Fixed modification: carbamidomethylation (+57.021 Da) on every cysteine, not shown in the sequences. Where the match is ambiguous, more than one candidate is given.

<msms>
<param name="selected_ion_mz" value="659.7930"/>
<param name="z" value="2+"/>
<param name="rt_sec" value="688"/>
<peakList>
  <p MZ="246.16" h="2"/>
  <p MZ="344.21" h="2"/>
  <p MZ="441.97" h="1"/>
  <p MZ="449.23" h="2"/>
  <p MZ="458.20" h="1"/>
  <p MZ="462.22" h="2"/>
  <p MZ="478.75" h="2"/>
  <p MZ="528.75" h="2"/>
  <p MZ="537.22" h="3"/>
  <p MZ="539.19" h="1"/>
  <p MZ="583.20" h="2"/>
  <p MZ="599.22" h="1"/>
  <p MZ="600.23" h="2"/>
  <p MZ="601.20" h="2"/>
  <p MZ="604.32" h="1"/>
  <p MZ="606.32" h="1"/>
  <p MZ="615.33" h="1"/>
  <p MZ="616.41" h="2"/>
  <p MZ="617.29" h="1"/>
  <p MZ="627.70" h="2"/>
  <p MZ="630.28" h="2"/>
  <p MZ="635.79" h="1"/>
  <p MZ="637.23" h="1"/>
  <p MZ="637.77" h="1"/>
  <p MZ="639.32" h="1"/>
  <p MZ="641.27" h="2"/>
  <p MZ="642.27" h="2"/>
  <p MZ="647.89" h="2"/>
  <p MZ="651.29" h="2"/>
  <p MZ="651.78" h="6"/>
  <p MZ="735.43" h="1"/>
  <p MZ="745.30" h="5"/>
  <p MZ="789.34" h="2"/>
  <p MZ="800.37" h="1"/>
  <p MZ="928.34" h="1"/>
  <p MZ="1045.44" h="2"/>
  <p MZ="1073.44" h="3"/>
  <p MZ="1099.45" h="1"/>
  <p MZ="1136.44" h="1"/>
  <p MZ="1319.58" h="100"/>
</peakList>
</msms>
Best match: CSDRPEAQEAR (0.90)
Mods: only the fixed ones; Chemical formula: C50H83N19O21S; Precursor mass error: -1.3 ppm; Explained intensity: 12%; Cleavages seen: 3 of 10; Protein's organism: Caulobacter vibrioides; Measured neutral mass: 1317.571 Da
Ion assignments: {"246.16": "y2", "478.75": "y8^2", "537.22": "b9^2", "599.22": "b5-17", "651.29": "parent-17^2", "745.30": "b6", "1045.44": "a9", "1073.44": "b9"}

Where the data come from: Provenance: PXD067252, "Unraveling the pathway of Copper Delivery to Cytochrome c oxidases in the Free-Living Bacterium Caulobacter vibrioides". The biological material was derived from Caulobacter vibrioides NA1000. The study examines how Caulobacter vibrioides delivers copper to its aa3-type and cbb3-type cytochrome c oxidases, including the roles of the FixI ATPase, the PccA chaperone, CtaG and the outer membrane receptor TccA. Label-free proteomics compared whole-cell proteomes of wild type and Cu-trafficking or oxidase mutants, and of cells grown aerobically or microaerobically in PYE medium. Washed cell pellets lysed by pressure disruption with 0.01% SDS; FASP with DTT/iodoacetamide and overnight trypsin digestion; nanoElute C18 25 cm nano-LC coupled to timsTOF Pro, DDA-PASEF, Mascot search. Sample details: strain: NA1000; material: whole cells. Enzymatic digestion was performed using trypsin. The mass spectrometer used for acquisition was timsTOF Pro.